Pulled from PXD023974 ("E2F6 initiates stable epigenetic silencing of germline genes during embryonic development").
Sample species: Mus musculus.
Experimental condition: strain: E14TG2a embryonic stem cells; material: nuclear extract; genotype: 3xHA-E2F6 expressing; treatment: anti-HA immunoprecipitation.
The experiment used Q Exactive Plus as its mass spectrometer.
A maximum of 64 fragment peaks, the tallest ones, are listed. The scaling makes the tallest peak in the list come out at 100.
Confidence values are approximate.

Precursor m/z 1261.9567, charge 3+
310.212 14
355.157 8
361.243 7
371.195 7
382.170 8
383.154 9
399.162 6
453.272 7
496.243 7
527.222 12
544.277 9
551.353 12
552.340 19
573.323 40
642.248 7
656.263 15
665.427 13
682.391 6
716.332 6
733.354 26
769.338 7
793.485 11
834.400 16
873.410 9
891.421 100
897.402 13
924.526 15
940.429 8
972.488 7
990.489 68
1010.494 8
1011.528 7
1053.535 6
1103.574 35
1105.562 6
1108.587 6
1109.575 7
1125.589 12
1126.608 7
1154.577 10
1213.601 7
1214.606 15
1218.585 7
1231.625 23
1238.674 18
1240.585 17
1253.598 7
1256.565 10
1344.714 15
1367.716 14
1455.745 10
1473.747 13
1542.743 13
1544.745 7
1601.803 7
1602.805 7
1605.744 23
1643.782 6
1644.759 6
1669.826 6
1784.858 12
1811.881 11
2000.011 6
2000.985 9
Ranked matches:
1) LEPLVLQMSNLESSGADPDWQELQIVGTC[Carbamidomethyl]PDITK: very high, 99%
PTMs: carbamidomethylation on C29
Intensity explained: 76%
Protein's organism: Mus musculus
Measured neutral mass: 3782.848 Da
Fragment ions: 310.212: internal PLV, 361.243: y3, 371.195: internal QEL, 399.162: internal PDW, 453.272: b4, 527.222: internal PDWQ, 551.353: internal PLVLQ, 552.340: b5, 573.323: y5, 656.263: internal PDWQE, 665.427: b6, 682.391: internal PLVLQM, 716.332: y6-NH3, 733.354: y6, 769.338: internal PDWQEL, 793.485: b7, 834.400: y7, 873.410: y8-H2O, 891.421: y8, 924.526: b8, 972.488: y9-H2O, 990.489: y9, 1011.528: b9, 1103.574: y10, 1108.587: b10-NH3, 1109.575: b10-NH3 iso1, 1125.589: b10, 1126.608: b10 iso1, 1213.601: y11-H2O, 1214.606: y11-NH3, 1231.625: y11, 1238.674: b11, 1344.714: y12, 1367.716: b12, 1455.745: y13-H2O, 1473.747: y13, 1601.803: y14, 1602.805: y14 iso1, 1669.826: b16, 1784.858: b17, 2000.011: y17, 2000.985: y17 iso1